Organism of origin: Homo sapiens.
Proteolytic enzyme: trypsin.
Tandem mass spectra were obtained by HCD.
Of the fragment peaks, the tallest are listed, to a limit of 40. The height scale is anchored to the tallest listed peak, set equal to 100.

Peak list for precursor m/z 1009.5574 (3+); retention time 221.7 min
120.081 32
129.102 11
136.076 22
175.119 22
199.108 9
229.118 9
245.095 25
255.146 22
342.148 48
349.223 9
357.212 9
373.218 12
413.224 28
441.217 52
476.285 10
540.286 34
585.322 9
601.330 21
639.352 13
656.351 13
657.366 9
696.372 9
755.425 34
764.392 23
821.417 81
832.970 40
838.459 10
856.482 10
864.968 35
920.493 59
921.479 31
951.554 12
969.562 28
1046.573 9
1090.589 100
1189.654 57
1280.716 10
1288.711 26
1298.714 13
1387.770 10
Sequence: KEVVEAVTIVETPPM[Oxidation]VVVGIVGYVETPR
ID confidence: very strong, 99%
Could also be: none
Modified residues: oxidation on M15; Elemental formula: C137H228N32O42S; Mass error: +3.1 ppm; Explained intensity: 86%; Stretches of unproven order: K1-V3, V4-E5, V10-T12, P13-M15, G19-I20, V24-E25, T26-P27
Fragment ions: 175.119: y(1) | 373.218: y(3) | 601.330: y(5) | 764.392: y(6) | 821.417: y(7) | 920.493: y(8) | 1090.589: y(10) | 1189.654: y(11) | 1288.711: y(12) | 1387.770: y(13) | 864.968: y(16)^2+ | 357.212: b(3) | 585.322: b(5) | 656.351: b(6) | 755.425: b(7) | 856.482: b(8) | 969.562: b(9) | 1298.714: b(12) | 255.146: y(2)-17 | 832.970: y(16)-64^2+ | 838.459: b(8)-18 | 951.554: b(9)-18 | 476.285: b(9)-18^2+ | 1280.716: b(12)-18 | 199.108: int TP | 229.118: int EV | 245.095: int PM[Oxidation] | 342.148: int PPM[Oxidation] | 441.217: int PPM[Oxidation]V | 540.286: int PPM[Oxidation]VV | 639.352: int PPM[Oxidation]VVV | 136.076: imm(Y)